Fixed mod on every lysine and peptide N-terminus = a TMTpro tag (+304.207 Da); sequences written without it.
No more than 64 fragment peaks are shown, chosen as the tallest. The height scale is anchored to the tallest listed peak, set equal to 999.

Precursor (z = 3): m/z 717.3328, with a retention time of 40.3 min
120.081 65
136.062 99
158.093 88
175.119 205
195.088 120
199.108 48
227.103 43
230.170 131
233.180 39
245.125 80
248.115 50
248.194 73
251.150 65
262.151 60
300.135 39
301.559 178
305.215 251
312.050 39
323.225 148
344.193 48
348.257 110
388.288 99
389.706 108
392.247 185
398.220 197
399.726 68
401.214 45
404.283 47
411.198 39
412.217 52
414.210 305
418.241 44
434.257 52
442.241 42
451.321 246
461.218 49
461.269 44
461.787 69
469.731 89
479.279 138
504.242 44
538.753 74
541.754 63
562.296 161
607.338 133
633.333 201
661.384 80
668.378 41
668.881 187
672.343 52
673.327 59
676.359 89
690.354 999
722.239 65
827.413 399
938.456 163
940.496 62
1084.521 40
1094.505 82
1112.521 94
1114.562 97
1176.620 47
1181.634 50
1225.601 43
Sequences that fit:
1) SSQS(ph)FDSSLHGAGSGVSR (near certain, 99%)
Mods: phosphorylation on S4 | Monoisotopic mass: 2148.9762 Da | Precursor error: +0.2 ppm | Explained intensity: 59% | Backbone bonds with an ion: 12 of 17 | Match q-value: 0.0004 | Protein: SLAIN motif-containing protein 1 (Slain1, Q68FF7) | Location: 426-443 | Neutral mass: 2148.977 Da | Stretches of unproven order: S4-D6, G13-S14, G15-V16
Labelled peaks: 175.119 y1, 262.151 y2, 418.241 y4, 562.296 y6, 633.333 y7, 690.354 y8, 827.413 y9, 414.210 y9++, 940.496 y10, 1114.562 y12, 392.247 b1, 479.279 b2, 607.338 b3, 158.093 y1-NH3, 245.125 y2-NH3, 344.193 y3-NH3, 401.214 y4-NH3, 672.343 y8-H2O, 673.327 y8-NH3, 461.269 b2-H2O, 676.359 b4-H3PO4, 938.456 b6-H3PO4, 1112.521 b8-H3PO4, 1225.601 b9-H3PO4, 195.088 int(HG), 251.150 int(LH), 120.081 imm. F, 305.215 whole tag

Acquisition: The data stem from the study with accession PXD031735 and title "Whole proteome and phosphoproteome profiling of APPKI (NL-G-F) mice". The specimen is from Mus musculus. Brains lysed, digested, labeled with 16 TMT tags and pooled; basic pH RP fractionation, 95% phosphopeptide enrichment and 5% whole proteome; nano-LC 2.5 h (proteome) or 4 h (phospho) gradient on Q Exactive HF. The sample: material: brain. For digestion, trypsin was used. How were the spectra acquired? On Q Exactive HF, using HCD.